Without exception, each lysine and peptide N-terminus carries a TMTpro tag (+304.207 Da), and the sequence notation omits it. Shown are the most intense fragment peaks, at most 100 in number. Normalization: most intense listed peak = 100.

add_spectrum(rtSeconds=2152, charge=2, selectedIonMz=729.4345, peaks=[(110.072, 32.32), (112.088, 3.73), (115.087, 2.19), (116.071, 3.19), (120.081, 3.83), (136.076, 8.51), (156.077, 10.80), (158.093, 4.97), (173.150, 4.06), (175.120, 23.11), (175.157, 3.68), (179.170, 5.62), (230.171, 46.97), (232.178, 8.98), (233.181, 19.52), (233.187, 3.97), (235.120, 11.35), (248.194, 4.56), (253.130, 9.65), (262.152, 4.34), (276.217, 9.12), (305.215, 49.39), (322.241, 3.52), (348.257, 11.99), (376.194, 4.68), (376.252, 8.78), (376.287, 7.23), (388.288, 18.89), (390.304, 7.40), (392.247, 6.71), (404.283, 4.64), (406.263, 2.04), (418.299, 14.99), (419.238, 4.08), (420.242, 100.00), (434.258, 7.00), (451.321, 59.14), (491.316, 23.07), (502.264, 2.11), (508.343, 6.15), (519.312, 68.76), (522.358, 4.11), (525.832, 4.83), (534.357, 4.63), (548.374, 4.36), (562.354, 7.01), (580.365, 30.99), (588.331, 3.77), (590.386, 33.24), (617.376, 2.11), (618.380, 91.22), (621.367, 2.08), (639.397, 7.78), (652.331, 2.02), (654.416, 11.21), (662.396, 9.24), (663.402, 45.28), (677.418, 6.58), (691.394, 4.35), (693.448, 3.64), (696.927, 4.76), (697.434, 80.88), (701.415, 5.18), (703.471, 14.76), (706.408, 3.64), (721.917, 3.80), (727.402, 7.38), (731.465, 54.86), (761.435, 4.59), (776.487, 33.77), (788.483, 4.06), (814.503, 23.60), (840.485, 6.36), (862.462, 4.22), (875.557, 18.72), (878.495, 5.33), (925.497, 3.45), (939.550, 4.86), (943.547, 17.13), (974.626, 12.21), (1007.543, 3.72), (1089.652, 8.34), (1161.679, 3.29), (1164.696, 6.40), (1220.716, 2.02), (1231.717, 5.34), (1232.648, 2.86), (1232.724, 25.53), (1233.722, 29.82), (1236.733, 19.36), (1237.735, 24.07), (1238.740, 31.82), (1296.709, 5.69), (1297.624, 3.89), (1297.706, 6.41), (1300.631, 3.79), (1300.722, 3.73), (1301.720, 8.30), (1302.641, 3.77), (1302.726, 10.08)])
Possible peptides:
- DVVLM(+15.99)EK | 98%
PTMs: oxidation on M5 | Molecular formula: C52[13C]14H114N10[15N]4O19S | Matched intensity: 56% | Species: Mus musculus | Residues the ladder does not order: none
Fragment matches: y1 (451.321) | y2 (580.365) | y3 (727.402) | y4 (840.485) | y5 (939.550) | b1 (420.242) | b2 (519.312) | b3 (618.380) | b4 (731.465) | b5 (878.495) | b6 (1007.543) | y2-18 (562.354) | y3-64 (663.402) | y4-64 (776.487) | y5-64 (875.557) | y6-64 (974.626) | b5-64 (814.503) | b6-64 (943.547) | a1 (392.247) | a2 (491.316) | a3 (590.386) | a4 (703.471) | precursor-64^2+ (697.434) | whole tag (305.215)

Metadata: The sample material stems from Mus musculus. The sample: run type: fraction series; material: liver; fraction: 40. Digestion: trypsin. Fragmentation: HCD; instrument: Orbitrap Exploris 480.